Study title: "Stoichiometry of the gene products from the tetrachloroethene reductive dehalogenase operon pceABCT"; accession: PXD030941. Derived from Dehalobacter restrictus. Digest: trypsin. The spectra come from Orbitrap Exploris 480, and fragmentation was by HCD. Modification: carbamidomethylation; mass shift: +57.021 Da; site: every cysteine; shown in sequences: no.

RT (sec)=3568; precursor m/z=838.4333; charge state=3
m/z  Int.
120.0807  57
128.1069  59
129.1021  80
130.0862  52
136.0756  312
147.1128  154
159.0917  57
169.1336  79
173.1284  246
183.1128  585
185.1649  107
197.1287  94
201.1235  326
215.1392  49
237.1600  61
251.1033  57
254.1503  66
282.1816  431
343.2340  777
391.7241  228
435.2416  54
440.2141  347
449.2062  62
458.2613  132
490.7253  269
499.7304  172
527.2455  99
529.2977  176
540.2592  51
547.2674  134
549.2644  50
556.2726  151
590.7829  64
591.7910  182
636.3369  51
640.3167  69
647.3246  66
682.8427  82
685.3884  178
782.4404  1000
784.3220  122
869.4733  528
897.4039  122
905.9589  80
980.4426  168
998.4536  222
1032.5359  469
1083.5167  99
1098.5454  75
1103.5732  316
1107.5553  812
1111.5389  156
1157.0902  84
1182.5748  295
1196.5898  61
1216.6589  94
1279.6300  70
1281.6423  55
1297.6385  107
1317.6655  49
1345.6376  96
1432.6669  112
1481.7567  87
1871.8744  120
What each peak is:
mz,ion
147.1128,y1
343.2340,y3
458.2613,y4
529.2977,y5
685.3884,y7
782.4404,y8
391.7241,y8^2
869.4733,y9
435.2416,y9^2
1032.5359,y10
1103.5732,y11
1216.6589,y12
1107.5553,y21^2
1157.0902,y22^2
201.1235,b2
1083.5167,b10
1196.5898,b11
1297.6385,b12
1481.7567,b14
129.1021,y1-H2O
130.0862,y1-NH3
1098.5454,y21-H2O^2
183.1128,b2-H2O
282.1816,b3-H2O
1279.6300,b12-H2O
640.3167,b12-H2O^2
905.9589,b17-H2O^2
173.1284,a2
169.1336,int(VP-CO)
197.1287,int(VP)
215.1392,int(LT)
251.1033,int(YS)
254.1503,int(PGV)
440.2141,int(PGVAD)
136.0756,imm. Y
Suggested sequence: VTVPANDRDDLTLAYSPGVADPVK
ID confidence: almost certain
Other contenders: -
Modified residues: none
Molecular formula: C110H177N29O38
Calculated monoisotopic mass: 2512.2809 Da
Precursor error: -1.1 ppm
Share of listed intensity explained: 72%
Backbone bonds with an ion: 14 of 23
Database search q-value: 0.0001
Taxon: Dehalobacter restrictus